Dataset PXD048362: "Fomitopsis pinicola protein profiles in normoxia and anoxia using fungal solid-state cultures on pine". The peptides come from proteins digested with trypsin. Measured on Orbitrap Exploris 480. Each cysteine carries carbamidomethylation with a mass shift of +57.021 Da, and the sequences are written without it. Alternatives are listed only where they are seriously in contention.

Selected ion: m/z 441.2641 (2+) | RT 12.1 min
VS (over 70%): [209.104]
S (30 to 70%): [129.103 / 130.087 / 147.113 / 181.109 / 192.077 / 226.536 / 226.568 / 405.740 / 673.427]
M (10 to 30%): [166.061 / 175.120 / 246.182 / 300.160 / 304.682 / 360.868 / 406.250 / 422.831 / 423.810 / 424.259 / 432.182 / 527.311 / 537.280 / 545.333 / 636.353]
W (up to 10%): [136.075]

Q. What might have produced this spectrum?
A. AHKEAVVK 0.99

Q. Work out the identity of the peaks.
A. y1 (147.113) | y2 (246.182) | y5 (545.333) | y6 (673.427) | y7^2+ (405.740) | b2 (209.104) | b5 (537.280) | b6 (636.353) | y1-H2O (129.103) | y1-NH3 (130.087) | y5-H2O (527.311) | a2 (181.109)

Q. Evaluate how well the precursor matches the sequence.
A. We calculate m/z 441.2638, so the error is +0.7 ppm.

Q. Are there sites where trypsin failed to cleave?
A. 1, C-terminal to K3.

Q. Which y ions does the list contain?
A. y1, y2, y5, y6 and y7.

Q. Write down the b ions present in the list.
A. b2, b5 and b6.